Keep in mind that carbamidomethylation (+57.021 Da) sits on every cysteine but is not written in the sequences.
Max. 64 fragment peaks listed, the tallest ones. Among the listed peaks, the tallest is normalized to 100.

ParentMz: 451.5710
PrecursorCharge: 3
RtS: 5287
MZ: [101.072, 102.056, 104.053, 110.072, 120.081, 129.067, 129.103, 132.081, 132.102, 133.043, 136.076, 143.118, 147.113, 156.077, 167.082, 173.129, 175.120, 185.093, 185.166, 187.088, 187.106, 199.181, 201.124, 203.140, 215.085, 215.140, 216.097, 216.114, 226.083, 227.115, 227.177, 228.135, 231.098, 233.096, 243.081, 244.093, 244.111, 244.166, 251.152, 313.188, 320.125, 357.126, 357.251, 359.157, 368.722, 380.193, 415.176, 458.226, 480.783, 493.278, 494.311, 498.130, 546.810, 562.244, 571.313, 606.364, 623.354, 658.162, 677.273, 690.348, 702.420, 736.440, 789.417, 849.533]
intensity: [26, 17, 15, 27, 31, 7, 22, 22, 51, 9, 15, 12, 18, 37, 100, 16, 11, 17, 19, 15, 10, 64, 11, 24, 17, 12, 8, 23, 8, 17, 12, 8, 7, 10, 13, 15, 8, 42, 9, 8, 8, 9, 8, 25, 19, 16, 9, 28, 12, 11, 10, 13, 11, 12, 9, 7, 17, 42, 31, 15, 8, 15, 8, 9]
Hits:
1. EMNELLEHLPK: secure
Formula: C59H97N15O19S
Precursor error: +7.8 ppm
Intensity explained: 25%
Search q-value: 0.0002
Source protein: Protein transport protein Sec24C (NEMVEDRAFT_v1g103120, A7S3D9)
Residues: 365-375
Organism: Nematostella vectensis
Peak labels: 147.11 is y1, 244.17 is y2, 357.25 is y3, 494.31 is y4, 623.35 is y5, 736.44 is y6, 368.72 is y6++, 546.81 is y9++, 129.10 is y1-H2O, 480.78 is y8-H2O++, 243.08 is b2-H2O, 357.13 is b3-H2O, 102.06 is a1, 233.10 is a2, 380.19 is int LEH, 493.28 is int LLEH, 104.05 is imm. M, 110.07 is imm. H

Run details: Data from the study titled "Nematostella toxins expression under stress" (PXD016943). The sample was obtained from Nematostella vectensis. Sample details: material: whole polyps (3 females pooled); strain: North Carolina population; treatment: control (20 °C, normal conditions). Proteins were proteolysed with trypsin. Recorded with HCD fragmentation (instrument: Q Exactive).